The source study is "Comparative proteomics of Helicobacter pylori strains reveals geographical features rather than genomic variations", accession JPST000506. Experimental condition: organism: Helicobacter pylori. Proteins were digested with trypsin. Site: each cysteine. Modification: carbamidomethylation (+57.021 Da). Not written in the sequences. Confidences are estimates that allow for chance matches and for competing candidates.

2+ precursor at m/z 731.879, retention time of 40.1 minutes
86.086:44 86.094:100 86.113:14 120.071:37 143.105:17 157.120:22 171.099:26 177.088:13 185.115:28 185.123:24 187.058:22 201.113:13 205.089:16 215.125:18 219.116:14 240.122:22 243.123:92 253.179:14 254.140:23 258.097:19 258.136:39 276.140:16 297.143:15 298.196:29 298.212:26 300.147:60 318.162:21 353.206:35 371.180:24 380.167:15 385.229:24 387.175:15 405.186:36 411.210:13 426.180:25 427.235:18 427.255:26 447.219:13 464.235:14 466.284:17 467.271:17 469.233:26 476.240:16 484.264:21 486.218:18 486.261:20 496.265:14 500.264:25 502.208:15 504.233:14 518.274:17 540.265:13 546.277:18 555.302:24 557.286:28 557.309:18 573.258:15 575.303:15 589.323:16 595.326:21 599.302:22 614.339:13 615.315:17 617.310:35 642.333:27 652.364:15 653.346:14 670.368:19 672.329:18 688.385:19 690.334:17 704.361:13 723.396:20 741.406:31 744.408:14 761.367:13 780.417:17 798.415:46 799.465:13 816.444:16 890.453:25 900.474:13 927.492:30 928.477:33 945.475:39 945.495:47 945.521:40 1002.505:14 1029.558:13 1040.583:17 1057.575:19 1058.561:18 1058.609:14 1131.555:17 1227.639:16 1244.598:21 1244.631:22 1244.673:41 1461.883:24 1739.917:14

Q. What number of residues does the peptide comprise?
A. The peptide is 14 residues long.

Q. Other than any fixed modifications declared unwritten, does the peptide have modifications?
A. No modification to report.

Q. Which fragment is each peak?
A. 405.186 (y4) | 518.274 (y5) | 185.123 (b2) | 298.212 (b3) | 427.255 (b4) | 555.302 (b5) | 642.333 (b6) | 741.406 (b7) | 798.415 (b8) | 945.495 (b9) | 1058.609 (b10) | 1244.631 (b12) | 500.264 (y5-18) | 704.361 (y7-18) | 890.453 (y9-18) | 723.396 (b7-18) | 780.417 (b8-18) | 927.492 (b9-18) | 928.477 (b9-17) | 1040.583 (b10-18) | 1227.639 (b12-17) | 447.219 (GFLE internal) | 86.094 (L/I immonium)

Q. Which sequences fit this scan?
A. ALLEQSVGFLEGLS
Assignment confidence: near certain